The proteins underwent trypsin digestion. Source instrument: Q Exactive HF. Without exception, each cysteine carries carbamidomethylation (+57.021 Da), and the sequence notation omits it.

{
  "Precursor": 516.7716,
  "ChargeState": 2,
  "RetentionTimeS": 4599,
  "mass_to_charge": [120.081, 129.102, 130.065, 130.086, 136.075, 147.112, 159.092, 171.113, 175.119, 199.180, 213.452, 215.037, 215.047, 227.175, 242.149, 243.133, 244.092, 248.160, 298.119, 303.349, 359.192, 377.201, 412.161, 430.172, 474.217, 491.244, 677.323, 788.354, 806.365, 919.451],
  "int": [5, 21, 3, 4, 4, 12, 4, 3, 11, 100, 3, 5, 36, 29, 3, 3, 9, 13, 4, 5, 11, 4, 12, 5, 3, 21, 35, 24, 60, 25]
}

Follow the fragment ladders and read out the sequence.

The precursor at m/z 516.7716 with charge 2+ has a neutral mass of 1031.529 Da.

Reading the y ions from the C-terminus, with water plus a proton (19.018) as the start:
y1 147.112: +128.094 = K
y2 248.160: +101.048 = T
y3 377.201: +129.041 = E
y4 491.244: +114.043 = N
y5 677.323: +186.079 = W
y6 806.365: +129.042 = E
y7 919.451: +113.086 = L/I
Difference between MH+ and the last y ion: 113.08 = L/I

The matching sequence is LLEWNETK, which has a calculated mass of 1031.529 Da. Telling L from I takes more than these masses.

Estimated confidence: 99%
Matched peaks: a2 199.180; y6 806.365; y5 677.323; b2 227.175; y7 919.451; y6-H2O 788.354; y4 491.244; y1-H2O 129.102; y2 248.160; internal-EWN-H2O 412.161; y1 147.112; y3-H2O 359.192; internal-NE 244.092; internal-EWN 430.172; W immonium 159.092; y1-NH3 130.086; y3 377.201; internal-LE 243.133; y4-NH3 474.217